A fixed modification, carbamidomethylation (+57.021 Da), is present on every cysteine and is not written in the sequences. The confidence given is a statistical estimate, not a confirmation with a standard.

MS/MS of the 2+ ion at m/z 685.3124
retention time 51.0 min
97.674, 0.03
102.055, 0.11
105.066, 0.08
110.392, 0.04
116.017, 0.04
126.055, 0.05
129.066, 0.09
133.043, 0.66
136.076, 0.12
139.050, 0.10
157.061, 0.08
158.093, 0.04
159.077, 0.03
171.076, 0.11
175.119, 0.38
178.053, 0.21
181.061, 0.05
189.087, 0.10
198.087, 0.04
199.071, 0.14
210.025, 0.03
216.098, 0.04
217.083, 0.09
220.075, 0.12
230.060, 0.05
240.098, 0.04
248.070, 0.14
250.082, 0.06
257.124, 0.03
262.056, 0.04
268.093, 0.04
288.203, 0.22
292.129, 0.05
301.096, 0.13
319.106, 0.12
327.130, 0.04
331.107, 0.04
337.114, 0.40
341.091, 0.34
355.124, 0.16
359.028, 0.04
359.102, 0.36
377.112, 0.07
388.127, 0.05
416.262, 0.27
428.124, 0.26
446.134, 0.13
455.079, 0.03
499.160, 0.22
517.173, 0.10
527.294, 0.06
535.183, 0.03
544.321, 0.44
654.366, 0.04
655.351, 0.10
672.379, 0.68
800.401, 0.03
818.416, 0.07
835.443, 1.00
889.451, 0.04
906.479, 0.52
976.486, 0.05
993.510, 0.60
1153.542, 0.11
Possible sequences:
- ESCSAYQQQLR (99%)
PTMs: only the fixed ones
Explained intensity: 72%
Bond coverage: 9 of 10
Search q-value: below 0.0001
Protein match: Uncharacterized protein (LtaPh_1708400, A0A640KF08)
Residues: 439-449
Protein's organism: Leishmania tarentolae
Precursor neutral mass: 1368.610 Da
Order taken from the database: E1-S2
Interpreted peaks:
* 835.443 = y6
* 672.379 = y5
* 133.043 = Imm-C(cam)
* 993.510 = y8
* 906.479 = y7
* 544.321 = y4
* 175.119 = y1
* 359.102 = b3-H2O
* 416.262 = y3
* 288.203 = y2
* 199.071 = b2-H2O
* 248.070 = int SC
* 446.134 = b4-H2O
* 301.096 = int CSA-H2O
* 319.106 = int CSA
* 136.076 = Imm-Y
* 220.075 = int SC-CO
* 102.055 = a1
* 1153.542 = y9
* 517.173 = b5-H2O
* 655.351 = y5-NH3
* 189.087 = a2
* 217.083 = b2
* 818.416 = y6-NH3
* 377.112 = b3
* 527.294 = y4-NH3
* 230.060 = int SC-H2O
* 292.129 = int YQ
* 976.486 = y8-NH3
* 889.451 = y7-NH3
* 158.093 = y1-NH3
* 257.124 = int QQ
* 159.077 = int SA
* 535.183 = b5

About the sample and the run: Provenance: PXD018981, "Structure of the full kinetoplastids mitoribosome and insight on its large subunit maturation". Species listed for the study: Leishmania tarentolae and Trypanosoma cruzi cruzi. Proteins precipitated in cold ammonium acetate/methanol, digested with trypsin, analysed by nanoLC-MS/MS on a Q Exactive Plus with EASY-nanoLC 1000, label-free. Proteins were digested with trypsin. The technique used to fragment the peptides was HCD.